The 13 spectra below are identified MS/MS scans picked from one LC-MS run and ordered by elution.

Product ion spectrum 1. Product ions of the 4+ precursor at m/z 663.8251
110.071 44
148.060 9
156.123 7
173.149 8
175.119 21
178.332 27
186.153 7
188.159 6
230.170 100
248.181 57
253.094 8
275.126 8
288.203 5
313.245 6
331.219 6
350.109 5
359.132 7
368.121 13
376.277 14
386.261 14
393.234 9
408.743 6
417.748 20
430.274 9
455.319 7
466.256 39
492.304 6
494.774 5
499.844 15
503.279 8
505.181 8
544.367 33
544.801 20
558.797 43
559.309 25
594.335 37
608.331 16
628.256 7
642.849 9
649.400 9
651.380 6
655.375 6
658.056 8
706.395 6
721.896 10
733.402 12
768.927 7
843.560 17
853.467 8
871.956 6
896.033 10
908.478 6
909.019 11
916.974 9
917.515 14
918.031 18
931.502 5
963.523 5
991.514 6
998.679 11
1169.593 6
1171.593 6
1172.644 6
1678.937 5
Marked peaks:
ion	m/z
y1	148.060
y5	628.256
b1	331.219
b5(2+)	408.743
b6	931.502
b6(2+)	466.256
b8(2+)	558.797
b9(2+)	608.331
b11(2+)	721.896
int HDD	368.121
int HHDD	505.181
imm H	110.071
cleaved tag	230.170
Candidate peptides:
#1 [+229.1629]-TVETRDGQVINETSQHHDDLE (very likely)

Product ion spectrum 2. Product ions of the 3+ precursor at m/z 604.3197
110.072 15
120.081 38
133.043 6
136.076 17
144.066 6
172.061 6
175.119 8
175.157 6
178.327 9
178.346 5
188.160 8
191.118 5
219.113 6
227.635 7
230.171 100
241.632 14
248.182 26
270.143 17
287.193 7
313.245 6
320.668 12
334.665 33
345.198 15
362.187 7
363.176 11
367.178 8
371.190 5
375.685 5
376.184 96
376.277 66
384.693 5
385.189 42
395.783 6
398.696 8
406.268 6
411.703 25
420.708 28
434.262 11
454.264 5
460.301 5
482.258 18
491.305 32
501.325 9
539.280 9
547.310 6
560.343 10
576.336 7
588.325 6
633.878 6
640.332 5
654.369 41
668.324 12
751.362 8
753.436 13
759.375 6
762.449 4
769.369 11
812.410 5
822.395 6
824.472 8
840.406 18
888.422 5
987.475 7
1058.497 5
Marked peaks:
ion	m/z
y1	376.277
y2	491.305
y3	654.369
y4	753.436
y5	824.472
b1	345.198
b2	482.258
b2(2+)	241.632
b3	539.280
b3(2+)	270.143
b4	668.324
b4(2+)	334.665
b5	769.369
b5(2+)	385.189
b6	840.406
b6(2+)	420.708
b7	987.475
b5-H2O	751.362
b5-H2O(2+)	376.184
b6-H2O	822.395
b6-H2O(2+)	411.703
a2	454.264
a4	640.332
a6	812.410
int AF-CO	191.118
int AF	219.113
imm H	110.072
imm F	120.081
imm Y	136.076
cleaved tag	230.171
Candidate peptides:
#1 [+229.1629]-DHGETAFAVYDK[+229.1629] (near certain)

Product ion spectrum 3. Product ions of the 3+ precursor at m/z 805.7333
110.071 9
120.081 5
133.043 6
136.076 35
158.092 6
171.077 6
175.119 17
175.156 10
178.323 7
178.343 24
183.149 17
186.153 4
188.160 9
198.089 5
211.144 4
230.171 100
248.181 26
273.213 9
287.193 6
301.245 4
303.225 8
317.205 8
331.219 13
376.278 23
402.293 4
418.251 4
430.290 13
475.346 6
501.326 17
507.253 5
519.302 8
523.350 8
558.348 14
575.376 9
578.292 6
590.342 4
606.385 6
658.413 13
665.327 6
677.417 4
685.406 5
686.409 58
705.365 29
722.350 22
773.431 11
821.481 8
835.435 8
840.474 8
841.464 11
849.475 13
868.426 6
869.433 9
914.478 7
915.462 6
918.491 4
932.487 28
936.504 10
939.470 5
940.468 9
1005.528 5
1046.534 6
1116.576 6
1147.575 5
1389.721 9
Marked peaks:
ion	m/z
y1	175.119
y5	507.253
y6	578.292
y7	665.327
y8	722.350
y9	835.435
y10	932.487
y11	1046.534
y12	1147.575
b1	317.205
b2	430.290
b3	501.326
b4	558.348
b5	686.409
b6	849.475
b7	936.504
y1-NH3	158.092
y10-H2O	914.478
y10-NH3	915.462
b7-H2O	918.491
a2	402.293
a5	658.413
a6	821.481
imm C(cam)	133.043
imm Y	136.076
cleaved tag	230.171
Candidate peptides:
#1 [+229.1629]-SLAGQYSC[+57.0215]TATNPIGSASSSAR (near certain)
Looks chimeric with: [+229.1629]-TSTADYAM[+15.9949]FK[+229.1629]/2 at m/z 804.92, with y1 376.278, b2 418.251, b3 519.302, y2 523.350, b4 590.342, b5 705.365, b6 868.426, b7 939.470

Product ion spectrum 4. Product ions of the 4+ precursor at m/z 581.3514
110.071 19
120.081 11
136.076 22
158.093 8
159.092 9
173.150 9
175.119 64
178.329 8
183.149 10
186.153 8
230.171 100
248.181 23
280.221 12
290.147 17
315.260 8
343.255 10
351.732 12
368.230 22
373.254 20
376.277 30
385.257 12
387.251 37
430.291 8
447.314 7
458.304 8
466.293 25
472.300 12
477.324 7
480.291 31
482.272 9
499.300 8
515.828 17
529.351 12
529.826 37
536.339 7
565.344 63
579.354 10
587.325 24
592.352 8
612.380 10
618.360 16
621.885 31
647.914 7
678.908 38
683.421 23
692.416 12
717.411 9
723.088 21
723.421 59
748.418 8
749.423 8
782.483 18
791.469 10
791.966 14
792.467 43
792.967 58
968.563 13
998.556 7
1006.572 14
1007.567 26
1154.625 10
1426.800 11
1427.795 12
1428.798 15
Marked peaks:
ion	m/z
y1	175.119
y2	290.147
b2(2+)	351.732
b3(2+)	387.251
b5(2+)	472.300
b7(2+)	618.360
y1-NH3	158.093
imm Y	136.076
cleaved tag	230.171
Candidate peptides:
#1 [+229.1629]-K[+229.1629]DAGIYEVILK[+229.1629]DDR (very likely)

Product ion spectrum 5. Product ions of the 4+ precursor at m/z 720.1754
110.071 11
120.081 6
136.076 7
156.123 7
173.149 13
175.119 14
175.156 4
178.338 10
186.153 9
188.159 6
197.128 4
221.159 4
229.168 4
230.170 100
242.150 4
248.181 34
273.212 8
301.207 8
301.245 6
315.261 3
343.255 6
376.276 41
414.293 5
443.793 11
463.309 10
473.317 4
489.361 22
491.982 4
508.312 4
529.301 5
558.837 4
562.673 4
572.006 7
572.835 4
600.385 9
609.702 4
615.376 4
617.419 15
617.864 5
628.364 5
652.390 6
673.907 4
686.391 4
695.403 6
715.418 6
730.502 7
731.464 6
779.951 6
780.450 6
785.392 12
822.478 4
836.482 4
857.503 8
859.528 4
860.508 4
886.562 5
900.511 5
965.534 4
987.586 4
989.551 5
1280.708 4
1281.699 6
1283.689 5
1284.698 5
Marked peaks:
ion	m/z
y1	376.276
y2	489.361
y3	617.419
y4	730.502
y8(2+)	615.376
b1	301.207
b2	414.293
b4(2+)	443.793
b5(2+)	508.312
b6(2+)	572.835
y3-NH3	600.385
a1	273.212
int LK[+229.1629]DE	715.418
cleaved tag	230.170
Candidate peptides:
#1 [+229.1629]-ALK[+229.1629]DEEK[+229.1629]M[+15.9949]ELQEIQLK[+229.1629] (near certain)

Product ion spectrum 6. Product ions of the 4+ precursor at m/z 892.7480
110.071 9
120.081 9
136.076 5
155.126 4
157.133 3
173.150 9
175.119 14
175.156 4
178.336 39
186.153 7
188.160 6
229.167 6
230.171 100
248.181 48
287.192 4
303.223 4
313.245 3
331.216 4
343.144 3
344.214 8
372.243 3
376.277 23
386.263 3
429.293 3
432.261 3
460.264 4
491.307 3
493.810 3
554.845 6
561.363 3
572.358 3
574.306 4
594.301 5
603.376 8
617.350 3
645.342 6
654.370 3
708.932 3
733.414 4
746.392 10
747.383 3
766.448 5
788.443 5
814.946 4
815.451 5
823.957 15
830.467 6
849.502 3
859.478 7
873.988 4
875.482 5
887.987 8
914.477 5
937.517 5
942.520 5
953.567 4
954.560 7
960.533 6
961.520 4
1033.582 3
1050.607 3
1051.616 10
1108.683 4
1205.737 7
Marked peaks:
ion	m/z
y1	376.277
y2	491.307
y3	654.370
y5	1108.683
y5(2+)	554.845
y6	1205.737
y6(2+)	603.376
b1	331.216
b2	460.264
b4	574.306
b5	645.342
b6	746.392
b7	859.478
b8	960.533
b10(2+)	708.932
b11(2+)	766.448
b12(2+)	823.957
b13(2+)	887.987
b14(2+)	937.517
b8-H2O	942.520
b12-H2O(2+)	814.946
b12-NH3(2+)	815.451
a1	303.223
a5	617.350
int PMN	343.144
int PK[+229.1629]YD	733.414
int PPK[+229.1629]YD	830.467
imm F	120.081
imm Y	136.076
cleaved tag	230.171
Candidate peptides:
#1 [+229.1629]-TEGGATLTVK[+229.1629]DDQVFPMNPPK[+229.1629]YDK[+229.1629] (near certain)

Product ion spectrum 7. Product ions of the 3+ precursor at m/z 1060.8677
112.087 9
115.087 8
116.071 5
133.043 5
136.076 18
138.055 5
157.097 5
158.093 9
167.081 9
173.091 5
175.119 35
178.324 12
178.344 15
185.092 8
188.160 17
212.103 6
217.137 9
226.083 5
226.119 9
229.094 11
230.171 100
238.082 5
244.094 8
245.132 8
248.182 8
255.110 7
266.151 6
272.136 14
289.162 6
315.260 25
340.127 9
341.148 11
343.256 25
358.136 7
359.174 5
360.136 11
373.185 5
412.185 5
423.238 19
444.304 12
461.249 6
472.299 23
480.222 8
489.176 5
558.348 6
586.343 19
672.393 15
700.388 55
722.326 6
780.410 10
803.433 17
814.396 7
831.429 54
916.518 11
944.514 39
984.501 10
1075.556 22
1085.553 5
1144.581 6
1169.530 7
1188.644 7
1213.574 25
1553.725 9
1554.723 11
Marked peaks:
ion	m/z
y1	175.119
y2	289.162
y4	461.249
y6	722.326
y11	1213.574
y14	1553.725
b1	343.256
b2	472.299
b3	586.343
b4	700.388
b5	831.429
b6	944.514
b7	1075.556
b8	1188.644
y1-NH3	158.093
y2-NH3	272.136
y3-NH3	373.185
b5-NH3	814.396
a1	315.260
a2	444.304
a3	558.348
a4	672.393
a5	803.433
a6	916.518
int PS-CO	157.097
int PS-H2O	167.081
int TA	173.091
int PS	185.092
int ML-CO	217.137
int EN-H2O	226.083
int PQ	226.119
int NN	229.094
int EN	244.094
int ML	245.132
int ENN-H2O	340.127
int PQD	341.148
int ENN	358.136
int NML	359.174
int NNM	360.136
int PQDA	412.185
int ENNM	489.176
imm R-NH3	112.087
imm C(cam)	133.043
imm Y	136.076
cleaved tag	230.171
y14 M+1	1554.723
Candidate peptides:
#1 [+229.1629]-LENNMLMLPSVRPQDAGTYVC[+57.0215]TATNR (near certain)

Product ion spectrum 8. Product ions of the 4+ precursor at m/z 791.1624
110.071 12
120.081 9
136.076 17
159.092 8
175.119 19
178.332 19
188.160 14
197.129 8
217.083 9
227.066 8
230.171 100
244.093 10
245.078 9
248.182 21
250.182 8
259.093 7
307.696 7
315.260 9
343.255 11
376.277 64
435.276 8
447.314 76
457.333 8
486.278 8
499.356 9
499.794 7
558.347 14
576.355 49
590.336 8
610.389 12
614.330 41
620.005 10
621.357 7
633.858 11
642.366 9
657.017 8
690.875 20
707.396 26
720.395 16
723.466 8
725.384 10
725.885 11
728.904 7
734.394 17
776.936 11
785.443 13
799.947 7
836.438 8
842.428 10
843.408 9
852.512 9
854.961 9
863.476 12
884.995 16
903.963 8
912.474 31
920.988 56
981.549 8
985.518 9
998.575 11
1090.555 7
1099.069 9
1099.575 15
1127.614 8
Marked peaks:
ion	m/z
y1	376.277
y2	447.314
y3	576.355
y4	707.396
y5	836.438
b1	343.255
b2	499.356
b2(2+)	250.182
b5(2+)	435.276
b6	998.575
b6(2+)	499.794
b7	1127.614
b8(2+)	642.366
b12(2+)	863.476
b13(2+)	920.988
b13(3+)	614.330
b14(3+)	657.017
b16(2+)	1099.069
y3-H2O	558.347
b3-NH3	610.389
b4-NH3	723.466
b5-NH3	852.512
b6-NH3	981.549
b8-NH3(2+)	633.858
b9-NH3(2+)	690.875
b10-NH3(2+)	734.394
b12-NH3(2+)	854.961
b13-NH3(2+)	912.474
b16-NH3(2+)	1090.555
a1	315.260
int DE-CO	217.083
int DE-H2O	227.066
int QD	244.093
int DE	245.078
int EE	259.093
cleaved tag	230.171
b16(2+) M+1	1099.575
Candidate peptides:
#1 [+229.1629]-LRQLEEERNSLQDQLDEEMEAK[+229.1629] (near certain)

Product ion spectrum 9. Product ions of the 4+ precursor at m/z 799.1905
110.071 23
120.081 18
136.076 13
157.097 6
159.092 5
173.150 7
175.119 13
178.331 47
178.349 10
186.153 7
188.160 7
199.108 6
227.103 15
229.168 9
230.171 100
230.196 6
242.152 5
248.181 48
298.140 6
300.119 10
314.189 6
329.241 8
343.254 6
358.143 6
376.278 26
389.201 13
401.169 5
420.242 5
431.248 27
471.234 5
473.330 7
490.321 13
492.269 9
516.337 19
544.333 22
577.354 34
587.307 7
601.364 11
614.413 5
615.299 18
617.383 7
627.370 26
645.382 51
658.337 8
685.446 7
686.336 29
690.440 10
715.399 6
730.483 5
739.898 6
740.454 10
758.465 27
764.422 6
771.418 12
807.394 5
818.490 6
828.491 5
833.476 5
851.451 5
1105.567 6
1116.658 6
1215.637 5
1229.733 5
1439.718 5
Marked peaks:
ion	m/z
y1	376.278
y2	490.321
y3	577.354
y4	690.440
y5	818.490
y8	1116.658
b2	431.248
b3	544.333
b4	645.382
b5	758.465
b4-H2O	627.370
b5-H2O	740.454
a3	516.337
a4	617.383
int PSD	300.119
int PEM	358.143
int PSDT	401.169
imm H	110.071
cleaved tag	230.171
Candidate peptides:
#1 [+229.1629]-SNITIPSDTPEMLQAHINALQISNK[+229.1629] (very likely)

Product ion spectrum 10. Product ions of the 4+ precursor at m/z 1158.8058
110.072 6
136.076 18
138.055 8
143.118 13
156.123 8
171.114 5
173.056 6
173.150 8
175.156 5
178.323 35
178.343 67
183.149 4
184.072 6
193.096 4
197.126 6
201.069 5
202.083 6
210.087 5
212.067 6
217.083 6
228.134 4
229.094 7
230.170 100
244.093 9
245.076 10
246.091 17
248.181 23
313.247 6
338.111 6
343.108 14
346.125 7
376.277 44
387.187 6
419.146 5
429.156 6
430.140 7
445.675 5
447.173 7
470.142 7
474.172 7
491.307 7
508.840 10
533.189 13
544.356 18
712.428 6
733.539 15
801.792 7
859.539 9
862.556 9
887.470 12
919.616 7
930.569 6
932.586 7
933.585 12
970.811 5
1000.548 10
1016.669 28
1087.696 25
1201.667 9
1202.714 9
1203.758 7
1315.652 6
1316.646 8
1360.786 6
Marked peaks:
ion	m/z
y1	376.277
y2	733.539
y3	919.616
y4	1016.669
y4(2+)	508.840
y5	1087.696
y5(2+)	544.356
y6	1202.714
y15(2+)	1201.667
b3	419.146
b4	533.189
int GLG	228.134
int DAG	244.093
int DET	346.125
int PSTEK[+229.1629]D	887.470
imm Y	136.076
cleaved tag	230.170
Candidate peptides:
#1 [+42.0106]-MMNNSGYSDAGLGLGDETDEMPSTEK[+229.1629]DLAEDAPWK[+229.1629]K[+229.1629] (very likely)

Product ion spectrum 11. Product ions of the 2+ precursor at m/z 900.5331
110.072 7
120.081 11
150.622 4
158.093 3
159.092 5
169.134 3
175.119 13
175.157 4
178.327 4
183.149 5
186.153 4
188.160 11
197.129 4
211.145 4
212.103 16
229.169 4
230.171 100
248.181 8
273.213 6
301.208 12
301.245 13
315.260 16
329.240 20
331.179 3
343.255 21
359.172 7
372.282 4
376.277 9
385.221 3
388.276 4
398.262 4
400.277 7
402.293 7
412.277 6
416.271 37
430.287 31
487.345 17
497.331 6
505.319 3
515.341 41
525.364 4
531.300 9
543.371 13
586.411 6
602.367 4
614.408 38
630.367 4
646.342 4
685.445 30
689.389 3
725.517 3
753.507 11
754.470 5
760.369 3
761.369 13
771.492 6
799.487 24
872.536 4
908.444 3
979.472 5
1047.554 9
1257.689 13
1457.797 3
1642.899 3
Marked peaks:
ion	m/z
y1	175.119
y5	602.367
y6	689.389
y9	1047.554
y11	1257.689
y13	1457.797
b1	343.255
b2	430.287
b3	543.371
b5	753.507
y1-NH3	158.093
y3-NH3	385.221
b2-H2O	412.277
b3-H2O	525.364
a1	315.260
a2	402.293
a5	725.517
int PNF	359.172
imm F	120.081
cleaved tag	230.171
Candidate peptides:
#1 [+229.1629]-ISLPLPNFSSLNLR (near certain)

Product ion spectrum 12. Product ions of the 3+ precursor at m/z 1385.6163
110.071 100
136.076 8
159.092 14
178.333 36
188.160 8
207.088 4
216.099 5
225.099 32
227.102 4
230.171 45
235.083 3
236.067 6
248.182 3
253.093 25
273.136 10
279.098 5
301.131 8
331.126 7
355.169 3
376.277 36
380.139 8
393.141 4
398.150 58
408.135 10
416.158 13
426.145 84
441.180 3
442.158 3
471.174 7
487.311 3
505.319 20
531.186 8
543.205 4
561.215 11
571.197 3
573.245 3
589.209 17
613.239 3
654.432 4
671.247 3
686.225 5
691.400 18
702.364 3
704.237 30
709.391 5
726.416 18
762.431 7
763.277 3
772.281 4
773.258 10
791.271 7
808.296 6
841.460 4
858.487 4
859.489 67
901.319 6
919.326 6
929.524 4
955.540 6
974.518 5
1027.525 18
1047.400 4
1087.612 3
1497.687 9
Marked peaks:
ion	m/z
y1	376.277
y2	505.319
y3	691.400
y4	762.431
y5	859.489
y6	974.518
y7	1087.612
b3	426.145
b4	589.209
b5	704.237
b6	791.271
b7	919.326
y2-H2O	487.311
y12-H2O(2+)	841.460
b3-H2O	408.135
b4-H2O	571.197
b5-H2O	686.225
b6-H2O	773.258
b7-H2O	901.319
a3	398.150
a4	561.215
a6	763.277
int SQ	216.099
int DH-CO	225.099
int PE	227.102
int DH	253.093
int HY-CO	273.136
int YD	279.098
int HY	301.131
int DSQ	331.126
int NDY	393.141
int DHY	416.158
int PEED	471.174
int DHYD	531.186
int DWDR	573.245
int PEEDWD	772.281
imm H	110.071
imm Y	136.076
imm W	159.092
cleaved tag	230.171
Candidate peptides:
#1 [+42.0106]-MDHYDSQQTNDYMQPEEDWDRDLLLDPAWEK[+229.1629] (very likely)

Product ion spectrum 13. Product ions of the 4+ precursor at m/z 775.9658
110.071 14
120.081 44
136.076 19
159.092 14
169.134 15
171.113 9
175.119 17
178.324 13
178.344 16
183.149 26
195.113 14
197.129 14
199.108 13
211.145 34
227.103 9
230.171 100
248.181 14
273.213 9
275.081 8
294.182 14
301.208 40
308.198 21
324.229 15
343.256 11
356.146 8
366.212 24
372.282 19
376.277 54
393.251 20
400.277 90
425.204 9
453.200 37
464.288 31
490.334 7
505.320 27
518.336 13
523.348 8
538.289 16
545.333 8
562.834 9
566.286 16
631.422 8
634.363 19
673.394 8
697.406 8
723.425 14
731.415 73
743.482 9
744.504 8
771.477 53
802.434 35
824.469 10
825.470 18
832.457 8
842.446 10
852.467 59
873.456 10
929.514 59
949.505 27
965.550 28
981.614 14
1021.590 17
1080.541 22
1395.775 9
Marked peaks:
ion	m/z
y1	376.277
y2	505.320
y3	634.363
y4	731.415
y4(2+)	366.212
y5	832.457
y6	929.514
b1	301.208
b2	400.277
b5	723.425
b6	852.467
b7	965.550
a1	273.213
a2	372.282
a6	824.469
int VPP	294.182
int IPP	308.198
int IPL	324.229
int PEE	356.146
int PPVV	393.251
int PTPE	425.204
int PPEE	453.200
int PPVVA	464.288
int PPIPL	518.336
int PPEEI	566.286
int PPIPLL	631.422
cleaved tag	230.171
Candidate peptides:
#1 [+229.1629]-AVPPEEIPPVVAPPIPLLLPTPEEK[+229.1629] (very likely)

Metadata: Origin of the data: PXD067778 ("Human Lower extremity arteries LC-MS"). Species of origin: Homo sapiens. Digestion was done with trypsin. The peptide ions were fragmented by HCD; the mass spectrometer was TripleTOF 5600.